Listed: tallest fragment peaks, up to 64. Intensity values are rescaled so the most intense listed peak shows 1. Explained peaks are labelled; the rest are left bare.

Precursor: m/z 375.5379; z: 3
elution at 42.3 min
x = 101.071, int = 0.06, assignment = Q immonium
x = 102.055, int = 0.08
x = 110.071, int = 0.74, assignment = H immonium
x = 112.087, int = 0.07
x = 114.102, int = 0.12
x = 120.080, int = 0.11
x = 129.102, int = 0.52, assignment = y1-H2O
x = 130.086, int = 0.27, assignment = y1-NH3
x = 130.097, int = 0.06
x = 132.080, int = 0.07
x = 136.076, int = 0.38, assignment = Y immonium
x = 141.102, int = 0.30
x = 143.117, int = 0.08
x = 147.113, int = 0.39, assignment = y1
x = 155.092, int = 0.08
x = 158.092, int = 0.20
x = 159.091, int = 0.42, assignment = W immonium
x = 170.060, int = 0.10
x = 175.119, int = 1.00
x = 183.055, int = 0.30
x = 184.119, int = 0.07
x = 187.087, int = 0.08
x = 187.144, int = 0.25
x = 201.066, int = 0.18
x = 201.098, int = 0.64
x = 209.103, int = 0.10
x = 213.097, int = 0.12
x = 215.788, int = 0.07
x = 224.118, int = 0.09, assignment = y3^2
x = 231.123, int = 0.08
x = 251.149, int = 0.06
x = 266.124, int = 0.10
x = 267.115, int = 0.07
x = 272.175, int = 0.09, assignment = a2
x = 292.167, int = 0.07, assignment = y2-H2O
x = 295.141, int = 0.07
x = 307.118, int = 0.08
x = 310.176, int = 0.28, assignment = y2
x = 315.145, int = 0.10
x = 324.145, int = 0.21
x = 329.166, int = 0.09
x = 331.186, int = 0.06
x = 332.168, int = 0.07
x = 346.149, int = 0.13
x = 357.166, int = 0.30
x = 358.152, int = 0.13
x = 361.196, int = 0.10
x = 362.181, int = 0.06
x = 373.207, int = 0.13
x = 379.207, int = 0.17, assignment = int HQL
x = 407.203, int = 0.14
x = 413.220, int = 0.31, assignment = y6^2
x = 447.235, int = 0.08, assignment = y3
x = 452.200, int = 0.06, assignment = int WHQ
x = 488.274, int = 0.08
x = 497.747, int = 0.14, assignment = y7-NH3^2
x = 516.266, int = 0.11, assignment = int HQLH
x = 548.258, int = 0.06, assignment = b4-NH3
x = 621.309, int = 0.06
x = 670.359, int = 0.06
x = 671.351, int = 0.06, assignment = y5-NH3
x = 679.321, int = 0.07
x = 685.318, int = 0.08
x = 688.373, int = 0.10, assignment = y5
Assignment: LWHQLHYK [0.98]
Chemical formula: C55H77N15O11
Calculated monoisotopic mass: 1123.5927 Da
Precursor error: -0.7 ppm
Bond coverage: 5 of 7
Protein: MORN repeat protein (HCBAA847_0423, A0AAI8ML28)

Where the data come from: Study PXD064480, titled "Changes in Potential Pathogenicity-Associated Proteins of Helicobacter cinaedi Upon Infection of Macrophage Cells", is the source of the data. The sample was taken from Helicobacter cinaedi CCUG 18818 = ATCC BAA-847. Digest: trypsin. Acquisition instrument: Q Exactive HF.